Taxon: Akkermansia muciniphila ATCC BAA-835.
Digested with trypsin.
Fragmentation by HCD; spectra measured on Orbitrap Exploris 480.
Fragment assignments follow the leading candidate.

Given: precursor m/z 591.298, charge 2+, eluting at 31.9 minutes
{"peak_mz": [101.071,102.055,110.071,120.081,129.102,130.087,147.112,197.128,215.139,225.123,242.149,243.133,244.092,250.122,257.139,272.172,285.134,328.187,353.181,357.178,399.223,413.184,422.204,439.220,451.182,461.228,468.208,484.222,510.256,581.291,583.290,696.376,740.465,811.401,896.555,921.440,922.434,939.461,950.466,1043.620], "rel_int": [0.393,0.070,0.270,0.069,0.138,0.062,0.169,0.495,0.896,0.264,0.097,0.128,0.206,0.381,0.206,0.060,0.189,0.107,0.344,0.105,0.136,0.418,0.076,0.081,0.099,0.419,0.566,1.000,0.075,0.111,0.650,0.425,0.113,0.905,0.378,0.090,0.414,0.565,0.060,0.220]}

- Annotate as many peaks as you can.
  * 147.112 = y1+
* 250.122 = y2+
* 413.184 = y3+
* 484.222 = y4+
* 583.290 = y5+
* 696.376 = y6+
* 811.401 = y7+
* 939.461 = y8+
* 243.133 = b2+
* 129.102 = y1-H2O+
* 130.087 = y1-NH3+
* 921.440 = y8-H2O+
* 922.434 = y8-NH3+
* 461.228 = y8-H2O++
* 225.123 = b2-H2O+
* 353.181 = b3-H2O+
* 468.208 = b4-H2O+
* 581.291 = b5-H2O+
* 102.055 = a1+
* 215.139 = a2+
* 242.149 = int(LQ)
* 244.092 = int(QD)
* 328.187 = int(DLV)
* 357.178 = int(LQD)
* 399.223 = int(DLVA)
* 101.071 = Q immonium

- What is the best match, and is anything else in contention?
  ELQDLVAYCK (confidence 99%)

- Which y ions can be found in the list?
  y1, y2, y3, y4, y5, y6, y7 and y8.

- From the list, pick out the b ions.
  b2.

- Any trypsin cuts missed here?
  None were missed.